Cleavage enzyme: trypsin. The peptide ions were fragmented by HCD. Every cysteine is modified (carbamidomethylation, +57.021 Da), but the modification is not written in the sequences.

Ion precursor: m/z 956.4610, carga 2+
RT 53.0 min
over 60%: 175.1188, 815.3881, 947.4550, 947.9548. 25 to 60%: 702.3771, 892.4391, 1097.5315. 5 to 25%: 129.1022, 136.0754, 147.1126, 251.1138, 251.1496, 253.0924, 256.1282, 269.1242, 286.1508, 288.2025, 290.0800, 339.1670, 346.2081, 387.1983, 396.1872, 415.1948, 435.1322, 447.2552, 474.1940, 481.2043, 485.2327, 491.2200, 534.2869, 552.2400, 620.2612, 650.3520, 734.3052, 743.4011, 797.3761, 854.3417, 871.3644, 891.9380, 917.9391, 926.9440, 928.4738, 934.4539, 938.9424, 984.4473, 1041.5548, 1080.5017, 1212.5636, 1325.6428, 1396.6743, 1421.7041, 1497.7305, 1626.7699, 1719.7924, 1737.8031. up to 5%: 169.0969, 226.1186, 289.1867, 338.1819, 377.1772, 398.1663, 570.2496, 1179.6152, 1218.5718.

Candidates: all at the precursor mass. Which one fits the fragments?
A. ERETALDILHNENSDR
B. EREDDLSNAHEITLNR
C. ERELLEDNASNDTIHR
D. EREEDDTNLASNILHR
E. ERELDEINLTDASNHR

Answer: A

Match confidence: confident
Annotation: 175.1188 [y1], 377.1772 [y3], 491.2200 [y4], 620.2612 [y5], 734.3052 [y6], 871.3644 [y7], 984.4473 [y8], 1097.5315 [y9], 1212.5636 [y10], 1325.6428 [y11], 1396.6743 [y12], 1497.7305 [y13], 1626.7699 [y14], 891.9380 [y15^2], 286.1508 [b2], 415.1948 [b3], 815.3881 [b7], 928.4738 [b8], 1041.5548 [b9], 1421.7041 [b12], 1737.8031 [b15], 474.1940 [y4-NH3], 854.3417 [y7-NH3], 1080.5017 [y9-NH3], 269.1242 [b2-NH3], 398.1663 [b3-NH3], 570.2496 [b5-NH3], 797.3761 [b7-H2O], 1719.7924 [b15-H2O], 387.1983 [a3], 947.4550 [precursor-H2O^2], 947.9548 [precursor-NH3^2], 251.1496 [internal LH], 892.4391 [y15^2 13C]